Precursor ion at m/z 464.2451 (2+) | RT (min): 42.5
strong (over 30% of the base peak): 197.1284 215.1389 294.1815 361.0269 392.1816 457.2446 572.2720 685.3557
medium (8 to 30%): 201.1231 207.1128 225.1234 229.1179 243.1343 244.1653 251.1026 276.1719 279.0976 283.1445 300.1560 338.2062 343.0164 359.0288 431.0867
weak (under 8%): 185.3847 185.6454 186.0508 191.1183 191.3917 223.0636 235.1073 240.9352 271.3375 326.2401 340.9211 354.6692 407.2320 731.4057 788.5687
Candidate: EILDYFK (very high)
Formula: C45H66N8O13 | Precursor error: +0.8 ppm | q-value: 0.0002 | Protein: ATPase AAA-type core domain-containing protein (CT0993, Q8KDQ2) | Taxon: Chlorobaculum tepidum | Residues the ladder does not order: E1-I2, F6-K7
Explained peaks:
internal-LD-CO: 201.12
a2: 215.14
b2-H2O: 225.12
internal-LD: 229.12
b2: 243.13
internal-DY-CO: 251.10
y2-H2O: 276.17
internal-DY: 279.10
y2: 294.18
b3-H2O: 338.21
internal-LDY: 392.18
y3: 457.24
y4: 572.27
y5: 685.36

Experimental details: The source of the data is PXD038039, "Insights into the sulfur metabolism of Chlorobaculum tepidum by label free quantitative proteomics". The sample was obtained from Chlorobaculum tepidum TLS. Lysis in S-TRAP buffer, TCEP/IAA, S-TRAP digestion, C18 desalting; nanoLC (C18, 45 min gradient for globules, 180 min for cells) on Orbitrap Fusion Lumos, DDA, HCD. Sample details: material: extracellular sulfur globules; time: 20 hours post incubation. The enzyme used for digestion was trypsin. The peptide ions were fragmented by HCD.